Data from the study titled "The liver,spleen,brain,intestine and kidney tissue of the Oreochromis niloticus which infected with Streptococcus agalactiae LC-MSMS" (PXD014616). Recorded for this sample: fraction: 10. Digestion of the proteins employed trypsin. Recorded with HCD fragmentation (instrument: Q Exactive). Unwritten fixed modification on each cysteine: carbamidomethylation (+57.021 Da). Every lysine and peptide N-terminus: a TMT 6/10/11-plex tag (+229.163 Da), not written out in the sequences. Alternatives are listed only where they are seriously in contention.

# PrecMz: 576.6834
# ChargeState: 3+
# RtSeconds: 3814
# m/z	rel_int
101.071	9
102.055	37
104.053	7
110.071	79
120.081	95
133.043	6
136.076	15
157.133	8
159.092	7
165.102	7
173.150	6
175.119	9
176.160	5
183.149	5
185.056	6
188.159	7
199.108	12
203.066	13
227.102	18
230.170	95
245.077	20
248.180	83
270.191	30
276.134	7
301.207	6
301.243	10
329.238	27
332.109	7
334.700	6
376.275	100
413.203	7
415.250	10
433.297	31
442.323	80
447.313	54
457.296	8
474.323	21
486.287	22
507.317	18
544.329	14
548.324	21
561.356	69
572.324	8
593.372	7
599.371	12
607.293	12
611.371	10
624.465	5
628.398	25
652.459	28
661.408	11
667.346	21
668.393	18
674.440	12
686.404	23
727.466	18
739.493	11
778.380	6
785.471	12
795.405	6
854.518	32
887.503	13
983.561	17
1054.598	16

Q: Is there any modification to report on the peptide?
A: No, none to report.

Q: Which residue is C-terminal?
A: The residue is lysine (K).

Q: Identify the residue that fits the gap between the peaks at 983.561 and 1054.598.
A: The interval measures 71.037 and matches alanine (A), residue mass 71.037.

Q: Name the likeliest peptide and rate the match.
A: VLPLSDEAINAK [near certain]

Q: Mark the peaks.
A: E immonium 102.06; tag ion 230.17; a1 301.24; b1 329.24; int(SDE) 332.11; y1 376.28; int(PLSD) 413.20; b2 442.32; y2 447.31; y3-NH3 544.33; y3 561.36; a4 624.47; b4 652.46; y4 674.44; b5 739.49; b6 854.52; b7 983.56; b8 1054.60

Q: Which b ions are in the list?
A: b1, b2, b4, b5, b6, b7 and b8.

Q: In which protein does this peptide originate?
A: Plectin b (plecb, A0A669E617), residues 4232 to 4243.

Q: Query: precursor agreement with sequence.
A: Error +2.8 ppm vs. calculated m/z 576.6818.

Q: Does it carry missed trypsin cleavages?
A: It has none.